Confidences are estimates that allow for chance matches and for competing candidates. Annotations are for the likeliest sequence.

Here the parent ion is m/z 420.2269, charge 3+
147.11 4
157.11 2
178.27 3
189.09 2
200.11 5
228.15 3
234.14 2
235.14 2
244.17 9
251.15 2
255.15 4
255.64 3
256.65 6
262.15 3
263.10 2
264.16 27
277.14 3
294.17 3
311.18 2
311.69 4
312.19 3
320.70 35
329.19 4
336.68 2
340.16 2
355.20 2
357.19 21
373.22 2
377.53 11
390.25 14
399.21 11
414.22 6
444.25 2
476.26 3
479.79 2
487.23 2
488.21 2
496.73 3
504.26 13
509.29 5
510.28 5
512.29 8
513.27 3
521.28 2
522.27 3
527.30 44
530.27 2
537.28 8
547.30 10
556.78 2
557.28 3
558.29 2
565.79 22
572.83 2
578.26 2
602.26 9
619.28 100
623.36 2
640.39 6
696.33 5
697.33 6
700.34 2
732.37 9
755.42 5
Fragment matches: 147.11 = y1, 228.15 = b2, 234.14 = y2, 251.15 = int IH, 255.15 = y4-H2O^2+, 255.64 = y4-NH3^2+, 263.10 = int FD, 264.16 = y4^2+, 294.17 = int HR, 311.69 = y5-H2O^2+, 312.19 = y5-NH3^2+, 320.70 = y5^2+, 329.19 = a3, 340.16 = b3-NH3, 357.19 = b3, 373.22 = y3-NH3, 390.25 = y3, 414.22 = parent-H2O^3+, 476.26 = a4, 487.23 = b4-NH3, 504.26 = b4, 509.29 = y4-H2O, 510.28 = y4-NH3, 513.27 = b8^2+, 527.30 = y4, 556.78 = b9^2+, 602.26 = b5-NH3, 619.28 = b5, 623.36 = y5-NH3, 640.39 = y5, 732.37 = b6, 755.42 = y6
Peptide: RAEFDIHRSK (prob. 0.99)
Mods: none
Molecular formula: C54H87N19O16
Calculated mass: 1257.6578 Da
Mass error: +0.8 ppm
Bonds covered: 8 of 9
Likely co-fragmented peptide: GPRPEYNAEPK/3 at m/z 419.88, with 244.17 = y2, 311.18 = b3, 444.25 = y4, 537.28 = b5, 558.29 = y5, 700.34 = b6

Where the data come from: Species listed for the study: Homo sapiens and Mus musculus. Experimental condition: genotype: JMJD5 wild type. Enzyme: trypsin. Precursors were fragmented using HCD; instrument: Orbitrap Fusion Lumos.